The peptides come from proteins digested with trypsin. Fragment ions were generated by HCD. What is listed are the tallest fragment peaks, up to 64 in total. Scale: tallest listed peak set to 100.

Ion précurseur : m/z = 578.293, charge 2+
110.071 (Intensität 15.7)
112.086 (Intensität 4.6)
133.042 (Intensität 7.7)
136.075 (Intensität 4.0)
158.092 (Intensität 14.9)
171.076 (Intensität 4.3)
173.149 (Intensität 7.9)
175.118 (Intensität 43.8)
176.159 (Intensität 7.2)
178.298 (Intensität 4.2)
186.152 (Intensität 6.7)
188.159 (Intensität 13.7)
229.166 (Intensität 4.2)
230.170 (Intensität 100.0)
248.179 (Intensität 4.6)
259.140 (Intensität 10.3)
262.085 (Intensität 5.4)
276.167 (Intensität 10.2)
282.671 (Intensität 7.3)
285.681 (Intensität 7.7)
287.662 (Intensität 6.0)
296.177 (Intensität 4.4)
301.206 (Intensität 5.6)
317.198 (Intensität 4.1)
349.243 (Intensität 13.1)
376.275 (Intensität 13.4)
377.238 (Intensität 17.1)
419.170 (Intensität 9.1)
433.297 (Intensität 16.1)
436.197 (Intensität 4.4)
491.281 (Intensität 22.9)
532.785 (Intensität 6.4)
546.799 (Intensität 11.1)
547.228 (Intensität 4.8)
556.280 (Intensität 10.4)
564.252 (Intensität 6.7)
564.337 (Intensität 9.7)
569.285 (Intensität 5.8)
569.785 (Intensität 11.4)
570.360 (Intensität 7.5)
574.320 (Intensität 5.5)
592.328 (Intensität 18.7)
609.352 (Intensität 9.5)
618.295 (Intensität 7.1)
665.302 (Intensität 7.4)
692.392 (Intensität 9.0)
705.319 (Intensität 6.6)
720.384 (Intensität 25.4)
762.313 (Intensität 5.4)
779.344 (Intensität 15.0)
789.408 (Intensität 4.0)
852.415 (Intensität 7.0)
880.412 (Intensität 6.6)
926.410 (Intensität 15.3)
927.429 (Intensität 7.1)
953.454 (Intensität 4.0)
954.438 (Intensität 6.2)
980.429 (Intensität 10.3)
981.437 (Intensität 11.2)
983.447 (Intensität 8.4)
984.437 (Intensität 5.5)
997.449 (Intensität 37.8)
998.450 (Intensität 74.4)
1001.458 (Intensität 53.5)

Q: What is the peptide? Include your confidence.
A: (tmt)-FNTQC(cam)TR [99%]

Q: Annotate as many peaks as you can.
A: cleaved tag at 230.170; y1 at 175.118; b4 at 720.384; b2 at 491.281; b3 at 592.328; b1 at 377.238; y6 at 779.344; y1-NH3 at 158.092; a1 at 349.243; precursor-NH3^2 at 569.785; y2-NH3 at 259.140; y2 at 276.167; a3 at 564.337; y3-NH3 at 419.170; a4 at 692.392; imm. C(cam) at 133.042; y5 at 665.302; y4 at 564.252; b5 at 880.412; precursor-H2O^2 at 569.285; b3-H2O at 574.320; y6-NH3 at 762.313; y4-NH3 at 547.228; imm. R-NH3 at 112.086; y3 at 436.197

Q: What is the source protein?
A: Zinc finger CCCH domain-containing protein 14 (ZC3H14, Q6PJT7, Homo sapiens), residues 703 to 709 (other genes whose proteins hold it: 1).

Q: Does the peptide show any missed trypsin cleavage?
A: Zero missed sites.

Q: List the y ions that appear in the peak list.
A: y1, y2, y3, y4, y5 and y6.